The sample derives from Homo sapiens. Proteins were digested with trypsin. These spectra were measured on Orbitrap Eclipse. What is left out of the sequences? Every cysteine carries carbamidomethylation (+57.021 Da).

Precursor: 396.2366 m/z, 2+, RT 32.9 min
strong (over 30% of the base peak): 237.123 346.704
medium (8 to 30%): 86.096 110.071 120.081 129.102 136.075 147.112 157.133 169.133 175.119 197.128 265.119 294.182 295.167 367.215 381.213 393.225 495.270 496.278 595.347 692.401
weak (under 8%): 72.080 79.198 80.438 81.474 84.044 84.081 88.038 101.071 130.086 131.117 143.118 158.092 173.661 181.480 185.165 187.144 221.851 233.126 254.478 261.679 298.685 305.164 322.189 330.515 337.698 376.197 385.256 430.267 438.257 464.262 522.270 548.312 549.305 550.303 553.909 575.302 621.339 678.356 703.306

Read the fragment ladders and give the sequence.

The precursor is at m/z 396.2366, its charge is 2+, and its neutral mass is 790.459 Da.

y ions, from the C-terminus, starting at water plus a proton (19.018):
y1 147.112: +128.094 = K
y2 294.182: +147.070 = F
y4 496.278: +202.096 = perhaps A + M, or T + T (order unknown)
y5 595.347: +99.069 = V
y6 692.401: +97.054 = P
MH+ exceeds the last y ion by 99.06, corresponding to V

That gives VPV[gap 202.096]FK; these steps do not settle the rest.

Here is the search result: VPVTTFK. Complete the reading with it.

202.096: TT, 202.095 by calculation
Whole peptide: calculated 790.459 Da, measured 790.459.

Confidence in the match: confident, 98%
Matched peaks: y1 +K 147.112 | y2 +F 294.182 | y4 +TT 496.278 | y5 +V 595.347 | y6 +P 692.401 | y6^2 346.704 | b2 +VP 197.128 | y1-H2O 129.102 | y1-NH3 130.086 | y6-H2O^2 337.698 | a2 169.133 | V immonium 72.080 | K-NH3 immonium 84.081 | F immonium 120.081